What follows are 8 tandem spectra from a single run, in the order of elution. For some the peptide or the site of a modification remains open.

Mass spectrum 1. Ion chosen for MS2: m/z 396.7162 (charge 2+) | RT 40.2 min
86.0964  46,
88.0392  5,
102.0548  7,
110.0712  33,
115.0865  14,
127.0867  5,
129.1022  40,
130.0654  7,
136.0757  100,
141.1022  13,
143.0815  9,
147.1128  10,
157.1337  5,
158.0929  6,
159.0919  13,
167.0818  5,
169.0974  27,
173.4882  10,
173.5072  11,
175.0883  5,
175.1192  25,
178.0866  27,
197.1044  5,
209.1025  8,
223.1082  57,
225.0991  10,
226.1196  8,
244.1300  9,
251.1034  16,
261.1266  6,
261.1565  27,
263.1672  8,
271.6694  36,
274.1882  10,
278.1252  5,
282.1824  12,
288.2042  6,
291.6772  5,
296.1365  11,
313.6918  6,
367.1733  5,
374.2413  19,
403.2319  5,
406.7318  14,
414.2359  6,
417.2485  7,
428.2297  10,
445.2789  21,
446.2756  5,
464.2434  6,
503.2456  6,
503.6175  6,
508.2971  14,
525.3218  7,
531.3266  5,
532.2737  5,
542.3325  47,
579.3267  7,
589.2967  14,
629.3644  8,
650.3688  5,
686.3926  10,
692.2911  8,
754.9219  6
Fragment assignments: y1 +K 147.1128; y2 +N 261.1565; y3 +L 374.2413; y4 +A 445.2789; y5 +P 542.3325; y5^2+ 271.6694; y6 +S 629.3644; b2 +YS 251.1034; b5 +PAL 532.2737; y1-H2O 129.1022; y2-NH3 244.1300; a2 223.1082; PA-CO internal 141.1022; PA internal 169.0974; PAL internal 282.1824; immonium L/I 86.0964; immonium Y 136.0757
Potential peptides:
1. YSPALNK - 99%
Formula: C36H57N9O11; Share of listed intensity explained: 54%; From protein: Cellular tumor antigen p53 (TP53, P04637); Neutral mass: 791.418 Da; Residues whose order the peaks leave open: none

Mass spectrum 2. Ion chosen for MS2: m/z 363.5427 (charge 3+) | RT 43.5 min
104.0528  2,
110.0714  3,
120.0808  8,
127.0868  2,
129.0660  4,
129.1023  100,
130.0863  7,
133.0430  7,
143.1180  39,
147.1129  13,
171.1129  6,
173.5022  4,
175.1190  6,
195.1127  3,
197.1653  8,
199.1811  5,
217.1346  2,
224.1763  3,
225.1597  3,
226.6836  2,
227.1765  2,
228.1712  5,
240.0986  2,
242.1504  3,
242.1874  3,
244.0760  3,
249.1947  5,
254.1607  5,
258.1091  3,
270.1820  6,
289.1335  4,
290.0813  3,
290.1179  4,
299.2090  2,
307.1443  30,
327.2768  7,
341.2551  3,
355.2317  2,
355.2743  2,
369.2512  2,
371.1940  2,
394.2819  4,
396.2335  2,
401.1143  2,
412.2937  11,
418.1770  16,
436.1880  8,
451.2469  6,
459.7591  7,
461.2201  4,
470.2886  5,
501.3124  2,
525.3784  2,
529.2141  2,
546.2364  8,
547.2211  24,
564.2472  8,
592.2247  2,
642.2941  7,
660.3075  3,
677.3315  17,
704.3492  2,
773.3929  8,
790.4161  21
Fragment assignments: y1 +K 147.1129; y2 +C(+57.02) 307.1443; y3 +E 436.1880; y4 +Q 564.2472; y5 +L 677.3315; y6 +L 790.4161; y7^2+ +K 459.7591; b2 +AV 171.1129; b3 +K 299.2090; b4 +L 412.2937; b5 +L 525.3784; y1-H2O 129.1023; y1-NH3 130.0863; y2-H2O 289.1335; y2-NH3 290.1179; y3-H2O 418.1770; y4-H2O 546.2364; y4-NH3 547.2211; y5-NH3 660.3075; y6-NH3 773.3929; y7-NH3^2+ 451.2469; b4-H2O 394.2819; a2 143.1180; LL-CO internal 199.1811; LL internal 227.1765; VK internal 228.1712; QE-H2O internal 240.0986; LQ internal 242.1504; KL internal 242.1874; QE internal 258.1091; EC(+57.02) internal 290.0813; VKL internal 341.2551; KLL internal 355.2743; LQE internal 371.1940; immonium C(cam) 133.0430
Potential peptides:
1. AVKLLQEC(+57.02)K - 99%
Formula: C47H85N13O14S; Share of listed intensity explained: 79%; From protein: NAD-dependent protein deacetylase sirtuin-1 (SIRT1, Q96EB6); Neutral mass: 1087.606 Da; Residues whose order the peaks leave open: A1-V2

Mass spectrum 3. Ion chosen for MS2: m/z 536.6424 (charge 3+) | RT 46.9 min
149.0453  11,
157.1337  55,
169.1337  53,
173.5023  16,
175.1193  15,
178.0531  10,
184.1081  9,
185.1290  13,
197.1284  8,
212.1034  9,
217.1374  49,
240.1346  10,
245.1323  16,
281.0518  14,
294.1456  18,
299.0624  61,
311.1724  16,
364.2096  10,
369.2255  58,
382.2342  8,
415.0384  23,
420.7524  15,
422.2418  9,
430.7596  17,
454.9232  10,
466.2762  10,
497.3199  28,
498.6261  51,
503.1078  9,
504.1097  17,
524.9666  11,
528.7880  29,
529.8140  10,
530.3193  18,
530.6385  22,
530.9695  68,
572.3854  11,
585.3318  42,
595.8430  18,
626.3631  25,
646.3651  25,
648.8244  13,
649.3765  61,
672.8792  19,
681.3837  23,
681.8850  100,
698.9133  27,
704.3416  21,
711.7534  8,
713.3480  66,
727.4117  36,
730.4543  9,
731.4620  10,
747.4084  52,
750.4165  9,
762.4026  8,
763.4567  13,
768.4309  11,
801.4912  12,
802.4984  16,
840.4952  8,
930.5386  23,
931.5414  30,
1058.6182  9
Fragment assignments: y1 +R 175.1193; y3 +PP 369.2255; y4 +K 497.3199; y5 +E 626.3631; y6 +T 727.4117; y6^2+ 364.2096; y7 +I 840.4952; y7^2+ 420.7524; y9^2+ +SE 528.7880; y10^2+ +L 585.3318; y11^2+ +K 649.3765; y12^2+ +V 698.9133; y12^3+ 466.2762; y13^3+ +P 498.6261; b2 +NP 212.1034; b3 +V 311.1724; b7 768.4309; b3-NH3 294.1456; b4-NH3 422.2418; b7-H2O 750.4165; a2 184.1081; precursor-H2O^3+ 530.6385; precursor-NH3^3+ 530.9695
Potential peptides:
1. NPVKLSEITEKPPR - 99%
Formula: C71H122N20O22; Share of listed intensity explained: 39%; From protein: NAD-dependent protein deacetylase sirtuin-1 (SIRT1, Q96EB6); Neutral mass: 1606.905 Da; Residues whose order the peaks leave open: S6-E7

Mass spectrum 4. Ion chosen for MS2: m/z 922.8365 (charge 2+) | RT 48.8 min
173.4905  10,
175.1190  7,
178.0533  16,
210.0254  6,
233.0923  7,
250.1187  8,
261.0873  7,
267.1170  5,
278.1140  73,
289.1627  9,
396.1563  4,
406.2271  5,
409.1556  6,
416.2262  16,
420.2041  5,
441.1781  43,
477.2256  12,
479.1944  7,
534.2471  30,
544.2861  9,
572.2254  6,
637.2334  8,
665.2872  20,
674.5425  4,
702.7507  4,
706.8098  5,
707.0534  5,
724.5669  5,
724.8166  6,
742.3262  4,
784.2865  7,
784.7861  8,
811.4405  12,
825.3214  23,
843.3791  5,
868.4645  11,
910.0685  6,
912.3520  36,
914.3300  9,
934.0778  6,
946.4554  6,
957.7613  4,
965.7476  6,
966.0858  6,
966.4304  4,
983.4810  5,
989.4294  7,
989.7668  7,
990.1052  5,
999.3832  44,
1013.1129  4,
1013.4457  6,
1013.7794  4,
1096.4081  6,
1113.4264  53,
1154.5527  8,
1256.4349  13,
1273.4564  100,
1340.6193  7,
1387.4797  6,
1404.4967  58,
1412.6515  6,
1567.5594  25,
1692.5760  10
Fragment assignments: y1 +R 175.1190; y2 +N 289.1627; y3 +M 420.2041; y4 +G 477.2256; y5 +G 534.2471; y6 +M 665.2872; y7 +C(+57.02) 825.3214; y8 +S 912.3520; y9 +S 999.3832; y10 +N 1113.4264; y11 +C(+57.02) 1273.4564; y11^2+ 637.2334; y12 +M 1404.4967; y12^2+ 702.7507; y13 +Y 1567.5594; y13^2+ 784.2865; b2 +YN 278.1140; b3 +Y 441.1781; y10-NH3 1096.4081; y11-NH3 1256.4349; y12-NH3 1387.4797; b2-NH3 261.0873; a2 250.1187; precursor-NH3^2+ 914.3300; NYM internal 409.1556; y13^2+ iso1 784.7861
Potential peptides:
1. YNYMC(+57.02)NSSC(+57.02)MGGMNR - 99%
Formula: C71H109N23O25S5; Share of listed intensity explained: 71%; From protein: Cellular tumor antigen p53 (TP53, P04637); Neutral mass: 1843.658 Da; Residues whose order the peaks leave open: Y1-N2

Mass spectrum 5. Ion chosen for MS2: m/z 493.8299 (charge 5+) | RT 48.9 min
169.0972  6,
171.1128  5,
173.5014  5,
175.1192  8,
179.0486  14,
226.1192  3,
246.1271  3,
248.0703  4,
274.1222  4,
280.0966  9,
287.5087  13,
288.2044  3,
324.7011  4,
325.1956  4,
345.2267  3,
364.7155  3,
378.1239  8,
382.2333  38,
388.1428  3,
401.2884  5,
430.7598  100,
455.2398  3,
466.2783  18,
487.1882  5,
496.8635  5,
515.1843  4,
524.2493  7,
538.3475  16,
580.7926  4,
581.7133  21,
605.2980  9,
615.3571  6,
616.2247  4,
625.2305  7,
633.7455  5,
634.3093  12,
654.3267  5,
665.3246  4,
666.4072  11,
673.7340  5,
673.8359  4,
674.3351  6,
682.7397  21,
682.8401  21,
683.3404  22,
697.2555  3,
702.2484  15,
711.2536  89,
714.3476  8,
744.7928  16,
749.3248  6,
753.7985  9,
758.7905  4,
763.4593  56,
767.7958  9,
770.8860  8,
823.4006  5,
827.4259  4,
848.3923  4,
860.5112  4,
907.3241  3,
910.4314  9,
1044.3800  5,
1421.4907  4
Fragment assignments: y1 +R 175.1192; y2 +I 288.2044; y3 +L 401.2884; y4 +H 538.3475; y5 +Q 666.4072; y6 +P 763.4593; y6^2+ 382.2333; y7 +P 860.5112; y7^2+ 430.7598; y7^3+ 287.5087; y8^2+ +A 466.2783; b3 +C(+39.99)PH 378.1239; b4 +H 515.1843; b9^2+ 581.7133; b9^3+ 388.1428; b10^2+ +S 625.2305; b11^2+ +D 682.7397; b12 +G 1421.4907; b12^2+ 711.2536; b13^2+ +L 767.7958; y5-NH3^2+ 325.1956; b10-H2O^2+ 616.2247; b11-H2O^2+ 673.7340; b12-H2O^2+ 702.2484; b13-H2O^2+ 758.7905; a4 487.1882; AP internal 169.0972; GL internal 171.1128; PQ internal 226.1192; C(+57.02)S internal 248.0703
Potential peptides:
1. C(+39.99)PHHERC(+57.02)SDSDGLAPPQHLIR - 70%
2. none of these - 30%
Neutral mass: 2464.113 Da

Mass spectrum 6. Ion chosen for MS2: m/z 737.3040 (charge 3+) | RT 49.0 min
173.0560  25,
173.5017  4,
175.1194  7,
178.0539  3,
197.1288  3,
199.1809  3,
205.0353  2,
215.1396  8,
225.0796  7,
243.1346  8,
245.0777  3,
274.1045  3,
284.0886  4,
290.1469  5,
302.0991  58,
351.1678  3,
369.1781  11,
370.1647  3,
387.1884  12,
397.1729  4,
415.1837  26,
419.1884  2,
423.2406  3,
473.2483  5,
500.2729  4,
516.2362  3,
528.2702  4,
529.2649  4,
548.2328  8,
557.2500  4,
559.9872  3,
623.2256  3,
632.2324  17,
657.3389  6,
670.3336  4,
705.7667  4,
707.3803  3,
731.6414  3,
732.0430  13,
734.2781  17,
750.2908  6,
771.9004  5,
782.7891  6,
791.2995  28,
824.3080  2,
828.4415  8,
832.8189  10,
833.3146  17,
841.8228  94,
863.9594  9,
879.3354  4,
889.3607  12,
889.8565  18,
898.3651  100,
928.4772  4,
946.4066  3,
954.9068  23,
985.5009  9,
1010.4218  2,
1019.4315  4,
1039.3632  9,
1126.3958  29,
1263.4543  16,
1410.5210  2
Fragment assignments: y1 +R 175.1194; y2 +D 290.1469; y3 +E 419.1884; y4 +E 548.2328; y6 +SD 750.2908; y7 +E 879.3354; y8 +C(+57.02) 1039.3632; y9 +S 1126.3958; y10 +H 1263.4543; y10^2+ 632.2324; y11 +F 1410.5210; y11^2+ 705.7667; y12^2+ +G 734.2781; y13^2+ +N 791.2995; y14^2+ +T 841.8228; y15^2+ +I 898.3651; y16^2+ +I 954.9068; y17^2+ +E 1019.4315; b2 +GD 173.0560; b3 +E 302.0991; b4 +I 415.1837; b5 +I 528.2702; y10-H2O^2+ 623.2256; y13-NH3^2+ 782.7891; y14-H2O^2+ 832.8189; y14-NH3^2+ 833.3146; y15-H2O^2+ 889.3607; y15-NH3^2+ 889.8565; y17-H2O^2+ 1010.4218; b3-H2O 284.0886; b4-H2O 397.1729; a3 274.1045; a4 387.1884; a5 500.2729; IT-H2O internal 197.1288; IT internal 215.1396; EI internal 243.1346; DE internal 245.0777
Potential peptides:
1. GDEIITNGFHSC(+57.02)ESDEEDR - 99%
Formula: C88H132N26O39S; Share of listed intensity explained: 83%; From protein: NAD-dependent protein deacetylase sirtuin-1 (SIRT1, Q96EB6); Neutral mass: 2208.890 Da; Residues whose order the peaks leave open: G1-D2, S14-D15

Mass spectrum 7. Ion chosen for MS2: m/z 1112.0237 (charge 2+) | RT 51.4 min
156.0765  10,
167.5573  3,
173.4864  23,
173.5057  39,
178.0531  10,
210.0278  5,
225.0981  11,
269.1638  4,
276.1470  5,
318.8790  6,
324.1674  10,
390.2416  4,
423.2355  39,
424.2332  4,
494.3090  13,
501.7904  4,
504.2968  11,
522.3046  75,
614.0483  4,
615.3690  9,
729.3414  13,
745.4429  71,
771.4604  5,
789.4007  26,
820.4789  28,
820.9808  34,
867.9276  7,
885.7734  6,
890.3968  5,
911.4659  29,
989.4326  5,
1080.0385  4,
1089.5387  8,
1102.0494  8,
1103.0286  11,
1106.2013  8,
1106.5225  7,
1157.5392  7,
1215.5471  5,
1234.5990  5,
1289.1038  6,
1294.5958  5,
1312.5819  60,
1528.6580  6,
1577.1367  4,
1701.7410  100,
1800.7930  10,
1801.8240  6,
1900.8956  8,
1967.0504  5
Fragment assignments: y1 +H 156.0765; y2 +I 269.1638; y9 989.4326; y11 +PE 1215.5471; y12 +P 1312.5819; y15 +PYE 1701.7410; y16 +V 1800.7930; b2 +HS 225.0981; b3 +V 324.1674; b4 +V 423.2355; b5 +V 522.3046; b8 +PYE 911.4659; b11 +PPE 1234.5990; y12-H2O 1294.5958; b5-H2O 504.2968; a5 494.3090; precursor-H2O^2+ 1103.0286
Potential peptides:
1. HSVVVPYEPPEVGSDC(+57.02)TTIH - 90%
Formula: C97H147N25O33S; Share of listed intensity explained: 51%; From protein: Cellular tumor antigen p53 (TP53, P04637); Neutral mass: 2222.033 Da; Residues whose order the peaks leave open: H1-S2, P6-E8, P10-E11, V12-T18

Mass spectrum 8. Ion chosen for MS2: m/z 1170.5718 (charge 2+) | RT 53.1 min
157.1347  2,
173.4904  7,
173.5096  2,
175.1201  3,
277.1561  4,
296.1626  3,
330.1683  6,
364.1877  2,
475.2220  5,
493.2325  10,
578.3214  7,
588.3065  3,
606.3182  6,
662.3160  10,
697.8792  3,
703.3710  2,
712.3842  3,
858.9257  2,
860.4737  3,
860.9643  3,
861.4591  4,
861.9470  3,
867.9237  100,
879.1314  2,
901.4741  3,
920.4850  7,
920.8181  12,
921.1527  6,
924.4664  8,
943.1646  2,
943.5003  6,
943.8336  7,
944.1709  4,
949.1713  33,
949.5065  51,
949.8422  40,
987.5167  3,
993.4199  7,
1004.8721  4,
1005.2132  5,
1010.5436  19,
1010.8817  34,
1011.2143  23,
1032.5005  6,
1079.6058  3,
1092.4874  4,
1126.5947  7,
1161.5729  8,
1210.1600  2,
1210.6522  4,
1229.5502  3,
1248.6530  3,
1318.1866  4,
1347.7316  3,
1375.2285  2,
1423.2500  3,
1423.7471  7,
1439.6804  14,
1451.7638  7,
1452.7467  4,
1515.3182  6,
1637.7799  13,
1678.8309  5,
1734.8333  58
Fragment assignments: y1 +R 175.1201; y6 662.3160; y9 +SED 993.4199; y10 +V 1092.4874; y11 +H 1229.5502; y13 +PL 1439.6804; y15 +PT 1637.7799; y16 +P 1734.8333; y16^2+ 867.9237; y17^2+ +L 924.4664; y19^2+ +SE 1032.5005; b2 +YL 277.1561; b3 +S 364.1877; b4 +E 493.2325; b5 +L 606.3182; b6 +P 703.3710; b8 +PT 901.4741; b12 1347.7316; b15 +SED 1678.8309; y16-H2O^2+ 858.9257; b4-H2O 475.2220; b5-H2O 588.3065; a5 578.3214; precursor-H2O^2+ 1161.5729; PPT internal 296.1626; LSE internal 330.1683
Potential peptides:
1. YLSELPPTPLHVSEDSSSPER - 99%
Formula: C102H158N26O37; Share of listed intensity explained: 46%; From protein: NAD-dependent protein deacetylase sirtuin-1 (SIRT1, Q96EB6); Neutral mass: 2339.129 Da; Residues whose order the peaks leave open: Y1-L2, P7-T8, P9-L10, S13-D15, S16-E20

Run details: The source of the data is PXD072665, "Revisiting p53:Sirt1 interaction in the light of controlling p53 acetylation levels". The material is from Homo sapiens. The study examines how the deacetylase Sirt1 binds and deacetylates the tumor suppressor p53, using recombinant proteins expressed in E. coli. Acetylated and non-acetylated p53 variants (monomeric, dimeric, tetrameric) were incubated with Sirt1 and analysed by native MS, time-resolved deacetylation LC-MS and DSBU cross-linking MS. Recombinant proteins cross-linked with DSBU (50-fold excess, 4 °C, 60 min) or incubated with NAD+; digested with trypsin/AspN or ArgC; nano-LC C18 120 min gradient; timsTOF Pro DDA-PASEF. Digested with trypsin. Fragmentation: HCD.